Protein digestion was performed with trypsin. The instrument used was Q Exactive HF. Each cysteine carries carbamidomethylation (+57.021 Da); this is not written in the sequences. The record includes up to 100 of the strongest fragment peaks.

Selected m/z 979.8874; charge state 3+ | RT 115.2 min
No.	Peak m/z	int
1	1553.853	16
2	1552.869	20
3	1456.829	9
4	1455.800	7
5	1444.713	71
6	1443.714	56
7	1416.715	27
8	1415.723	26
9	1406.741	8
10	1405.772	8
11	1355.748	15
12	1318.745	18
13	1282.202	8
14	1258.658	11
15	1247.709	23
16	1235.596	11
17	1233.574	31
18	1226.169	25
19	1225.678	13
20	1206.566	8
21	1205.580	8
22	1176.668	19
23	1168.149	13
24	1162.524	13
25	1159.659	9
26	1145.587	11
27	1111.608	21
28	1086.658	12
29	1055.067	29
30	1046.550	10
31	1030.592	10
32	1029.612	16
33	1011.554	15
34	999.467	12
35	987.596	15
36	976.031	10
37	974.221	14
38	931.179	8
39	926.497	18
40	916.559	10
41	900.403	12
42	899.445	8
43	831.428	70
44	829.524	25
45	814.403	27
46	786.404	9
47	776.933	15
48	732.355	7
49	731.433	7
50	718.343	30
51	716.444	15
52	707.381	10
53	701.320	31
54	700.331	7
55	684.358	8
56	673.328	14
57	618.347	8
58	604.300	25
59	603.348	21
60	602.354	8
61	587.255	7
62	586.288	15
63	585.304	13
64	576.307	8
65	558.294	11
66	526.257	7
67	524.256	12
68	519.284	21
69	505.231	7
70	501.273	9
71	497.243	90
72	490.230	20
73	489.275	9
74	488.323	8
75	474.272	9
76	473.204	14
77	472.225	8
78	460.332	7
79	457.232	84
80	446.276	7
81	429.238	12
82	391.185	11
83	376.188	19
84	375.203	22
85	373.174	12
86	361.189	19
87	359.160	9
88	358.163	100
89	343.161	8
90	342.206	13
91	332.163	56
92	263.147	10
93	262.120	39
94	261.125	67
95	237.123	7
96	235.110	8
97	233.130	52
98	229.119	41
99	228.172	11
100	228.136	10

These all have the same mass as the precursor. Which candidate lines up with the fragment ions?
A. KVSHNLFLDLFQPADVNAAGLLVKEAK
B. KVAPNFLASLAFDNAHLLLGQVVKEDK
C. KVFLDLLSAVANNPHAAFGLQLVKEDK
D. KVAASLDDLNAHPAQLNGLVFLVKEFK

Option C: KVFLDLLSAVANNPHAAFGLQLVKEDK.

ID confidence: high, 99%
Interpreted peaks:
391.185 y3 +EDK
519.284 y4 +K
618.347 y5 +V
731.433 y6 +L
1029.612 y9 +GLQ
1176.668 y10 +F
1247.709 y11 +A
1318.745 y12 +A
1455.800 y13 +H
1552.869 y14 +P
776.933 y14²⁺
926.497 y17²⁺ +ANN
976.031 y18²⁺ +V
1011.554 y19²⁺ +A
1055.067 y20²⁺ +S
1111.608 y21²⁺ +L
1168.149 y22²⁺ +L
1225.678 y23²⁺ +D
1282.202 y24²⁺ +L
1355.748 y25²⁺ +F
228.172 b2 +KV
488.323 b4 +FL
603.348 b5 +D
716.444 b6 +L
829.524 b7 +L
916.559 b8 +S
987.596 b9 +A
1086.658 b10 +V
373.174 y3-H2O
501.273 y4-H2O
1159.659 y10-NH3
1046.550 y20-NH3²⁺
460.332 a4
974.221 precursor-NH3³⁺
342.206 LDL internal
376.188 FLD internal
429.238 DLLS internal
489.275 FLDL internal
1226.169 y23²⁺+i